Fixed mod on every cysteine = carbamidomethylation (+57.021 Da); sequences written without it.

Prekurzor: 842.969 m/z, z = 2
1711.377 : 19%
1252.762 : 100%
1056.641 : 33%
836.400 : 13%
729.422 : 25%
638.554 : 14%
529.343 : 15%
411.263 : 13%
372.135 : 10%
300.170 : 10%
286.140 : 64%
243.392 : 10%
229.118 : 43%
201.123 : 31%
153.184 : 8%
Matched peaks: 201.123: a_2, 229.118: b_2, 286.140: b_3, 411.263: internal PVTL, 529.343: y_5, 729.422: y_7, 1056.641: y_10, 1252.762: y_12
Ranked matches:
#1 DLGM(ox)PVTLIAEAVLAR [90%]
Molecular formula: C74H129N19O23S | Calculated monoisotopic mass: 1683.9229 Da | Explained intensity: 79% | Protein's organism: Madurella mycetomatis | Observed mass: 1683.923 Da | Termini: one end was not made by the enzyme | Order taken from the database: D1-L2, P5-V6, T7-I9, A10-E11, A12-R16

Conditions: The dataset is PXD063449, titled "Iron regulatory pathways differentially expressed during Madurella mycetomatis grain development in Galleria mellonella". Sample from Madurella mycetomatis. Conditions of this sample: strain: MM55; material: mycelia; treatment: iron limitation; time: 7 days; medium: iron-deplete yeast nitrogen base with glucose and glutamine, pH 6.5; extract: SDS lysate, FASP tryptic digest. The sample was digested using trypsin. Instrument and fragmentation method: Q Exactive, HCD.